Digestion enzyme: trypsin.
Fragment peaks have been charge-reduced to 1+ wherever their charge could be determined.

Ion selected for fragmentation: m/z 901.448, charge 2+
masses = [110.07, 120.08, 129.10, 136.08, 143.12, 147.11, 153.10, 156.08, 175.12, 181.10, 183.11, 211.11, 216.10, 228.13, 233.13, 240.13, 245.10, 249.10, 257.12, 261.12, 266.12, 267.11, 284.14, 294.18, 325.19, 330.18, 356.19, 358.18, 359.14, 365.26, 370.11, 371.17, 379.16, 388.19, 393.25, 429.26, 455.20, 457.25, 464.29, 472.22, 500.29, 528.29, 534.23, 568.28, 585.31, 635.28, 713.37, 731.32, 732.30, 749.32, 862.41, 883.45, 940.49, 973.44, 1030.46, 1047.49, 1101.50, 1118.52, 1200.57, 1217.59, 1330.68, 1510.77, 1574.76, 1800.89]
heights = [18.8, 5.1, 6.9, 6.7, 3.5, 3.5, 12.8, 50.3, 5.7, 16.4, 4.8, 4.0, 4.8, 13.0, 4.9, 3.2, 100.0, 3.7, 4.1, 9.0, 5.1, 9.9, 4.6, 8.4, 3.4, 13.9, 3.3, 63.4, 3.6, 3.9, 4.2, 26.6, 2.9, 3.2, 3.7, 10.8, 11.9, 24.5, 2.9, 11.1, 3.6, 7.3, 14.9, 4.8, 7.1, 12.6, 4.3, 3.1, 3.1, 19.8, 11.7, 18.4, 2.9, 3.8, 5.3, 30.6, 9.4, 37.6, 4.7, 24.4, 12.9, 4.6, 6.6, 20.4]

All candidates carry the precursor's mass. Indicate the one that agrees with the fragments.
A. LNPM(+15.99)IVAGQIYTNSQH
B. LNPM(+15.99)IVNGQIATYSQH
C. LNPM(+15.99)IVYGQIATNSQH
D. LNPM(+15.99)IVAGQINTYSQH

D
Matched b and y ions: 15 for A, 13 for B, 11 for C and 17 for D.

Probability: 0.99
Fragment matches:
Imm-H	110.07
Imm-Y	136.08
y1	156.08
b2-NH3	211.11
int(NT)	216.10
b2	228.13
int(PM(+15.99))	245.10
int(AGQ)	257.12
y2-H2O	266.12
y2-NH3	267.11
y2	284.14
b3	325.19
int(QIN)	356.19
int(PM(+15.99)I)	358.18
int(NPM(+15.99))	359.14
y3	371.17
int(NTY)	379.16
b4-NH3	455.20
int(PM(+15.99)IV)	457.25
b4	472.22
int(PM(+15.99)IVA)	528.29
y4	534.23
b5-NH3	568.28
b5	585.31
y5	635.28
y6-NH3	732.30
y6	749.32
y7	862.41
b9	940.49
y8-NH3	973.44
y9-NH3	1030.46
y9	1047.49
y10-NH3	1101.50
y10	1118.52
y11-NH3	1200.57
y11	1217.59
y12	1330.68
y14-CH4SO	1510.77
y14	1574.76